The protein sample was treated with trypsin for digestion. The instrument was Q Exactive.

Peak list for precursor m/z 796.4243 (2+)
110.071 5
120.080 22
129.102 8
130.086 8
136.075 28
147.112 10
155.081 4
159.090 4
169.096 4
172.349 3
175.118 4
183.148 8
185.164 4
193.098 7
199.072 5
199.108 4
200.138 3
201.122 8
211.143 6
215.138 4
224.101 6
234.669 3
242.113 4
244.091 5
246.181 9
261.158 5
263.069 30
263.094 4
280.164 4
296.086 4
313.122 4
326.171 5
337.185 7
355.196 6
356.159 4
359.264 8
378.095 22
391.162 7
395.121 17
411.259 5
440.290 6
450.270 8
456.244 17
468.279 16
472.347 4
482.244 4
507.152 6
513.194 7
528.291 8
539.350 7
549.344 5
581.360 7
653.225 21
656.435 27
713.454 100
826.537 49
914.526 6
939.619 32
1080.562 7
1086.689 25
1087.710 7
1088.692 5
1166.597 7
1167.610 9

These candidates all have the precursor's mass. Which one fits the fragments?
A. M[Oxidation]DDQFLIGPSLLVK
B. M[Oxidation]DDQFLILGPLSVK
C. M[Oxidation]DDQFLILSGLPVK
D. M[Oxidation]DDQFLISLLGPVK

It is A, M[Oxidation]DDQFLIGPSLLVK. A count of matched b and y ions gives 12 for A, 9 for B, 9 for C and 9 for D.

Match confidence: almost certain
Identified fragments:
* 147.11 = y1
* 246.18 = y2
* 359.26 = y3
* 472.35 = y4
* 656.44 = y6
* 713.45 = y7
* 826.54 = y8
* 939.62 = y9
* 1086.69 = y10
* 263.07 = b2
* 378.10 = b3
* 653.23 = b5
* 129.10 = y1-H2O
* 130.09 = y1-NH3
* 199.07 = b2-CH4SO
* 155.08 = int(GP)
* 201.12 = int(SL)
* 224.10 = int(GPS-H2O)
* 242.11 = int(GPS)
* 244.09 = int(DQ)
* 261.16 = int(FL)
* 355.20 = int(IGPS)
* 391.16 = int(DQF)
* 411.26 = int(PSLL)
* 120.08 = immonium F